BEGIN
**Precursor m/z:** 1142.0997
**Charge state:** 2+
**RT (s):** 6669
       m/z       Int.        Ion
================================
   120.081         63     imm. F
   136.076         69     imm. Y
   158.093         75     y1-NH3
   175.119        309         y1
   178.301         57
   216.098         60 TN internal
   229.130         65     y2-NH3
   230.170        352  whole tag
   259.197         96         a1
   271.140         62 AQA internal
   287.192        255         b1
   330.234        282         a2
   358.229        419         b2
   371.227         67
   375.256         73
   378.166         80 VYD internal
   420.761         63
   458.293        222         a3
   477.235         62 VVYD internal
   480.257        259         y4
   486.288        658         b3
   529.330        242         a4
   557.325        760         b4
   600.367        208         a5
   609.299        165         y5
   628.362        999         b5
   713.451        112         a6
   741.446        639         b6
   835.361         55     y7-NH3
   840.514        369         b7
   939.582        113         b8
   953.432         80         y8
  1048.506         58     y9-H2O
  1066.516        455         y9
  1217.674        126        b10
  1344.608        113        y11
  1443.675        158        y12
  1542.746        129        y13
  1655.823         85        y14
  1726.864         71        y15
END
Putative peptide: (tmt)-GAQAAIVVYDITNEESFAR - firm
Mods: a TMT 6/10/11-plex tag on the N-terminus
Molecular formula: C98[13C]4H160N25[15N]O33
Theoretical neutral mass: 2282.1746 Da
Explained intensity: 97%
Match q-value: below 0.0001
Source protein: Ras-related protein Rab-5A (Rab5a, Q9CQD1)
Protein positions: 92-110
Taxon: Mus musculus
Observed mass: 2282.185 Da
Order not fixed by the main ion series: Y9-D10, T12-E14, S16-A18

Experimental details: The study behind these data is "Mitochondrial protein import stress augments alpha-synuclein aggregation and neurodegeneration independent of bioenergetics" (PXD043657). Taxon: Mus musculus. Conditions of this sample: material: spinal cord, Triton X-100 insoluble fraction; extract: 0.5% Triton X-100 insoluble fraction. Cleaved with trypsin. Analysis was carried out on Orbitrap Fusion Lumos.